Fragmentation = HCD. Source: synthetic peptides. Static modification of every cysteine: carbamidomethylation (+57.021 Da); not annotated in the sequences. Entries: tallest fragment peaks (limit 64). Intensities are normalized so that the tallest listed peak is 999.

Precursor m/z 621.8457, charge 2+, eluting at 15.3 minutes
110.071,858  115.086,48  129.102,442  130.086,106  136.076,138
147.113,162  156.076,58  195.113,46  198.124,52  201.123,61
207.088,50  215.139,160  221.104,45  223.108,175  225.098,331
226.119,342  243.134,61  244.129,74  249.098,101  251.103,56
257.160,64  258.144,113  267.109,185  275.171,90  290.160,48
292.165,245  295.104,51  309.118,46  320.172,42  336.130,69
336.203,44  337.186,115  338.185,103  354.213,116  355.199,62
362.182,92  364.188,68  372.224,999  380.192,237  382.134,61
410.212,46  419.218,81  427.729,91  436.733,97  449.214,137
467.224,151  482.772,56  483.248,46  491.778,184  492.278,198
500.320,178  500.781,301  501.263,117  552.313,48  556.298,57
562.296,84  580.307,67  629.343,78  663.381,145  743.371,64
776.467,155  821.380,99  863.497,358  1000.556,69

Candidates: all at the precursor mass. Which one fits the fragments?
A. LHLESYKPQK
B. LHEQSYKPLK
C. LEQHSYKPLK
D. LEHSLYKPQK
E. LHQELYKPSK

Answer: D

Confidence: 0.99
Interpreted peaks:
imm H	110.071
y1-H2O	129.102
y1-NH3	130.086
imm Y	136.076
y1	147.113
int. PQ-CO	198.124
int. SL	201.123
int. HS-H2O	207.088
a2	215.139
int. HS	225.098
int. PQ	226.119
b2	243.134
int. EH-H2O	249.098
y2-H2O	257.160
y2-NH3	258.144
int. EH	267.109
y2	275.171
int. YK	292.165
y3-H2O	354.213
y3-NH3	355.199
b3-H2O	362.182
int. SLY	364.188
y3	372.224
b3	380.192
b4-H2O	449.214
b4	467.224
y8-H2O^2	491.778
int. SLYK	492.278
y4	500.320
y8^2	500.781
a5	552.313
y9-H2O^2	556.298
b5-H2O	562.296
b5	580.307
y5	663.381
b6	743.371
y6	776.467
y7	863.497
y8	1000.556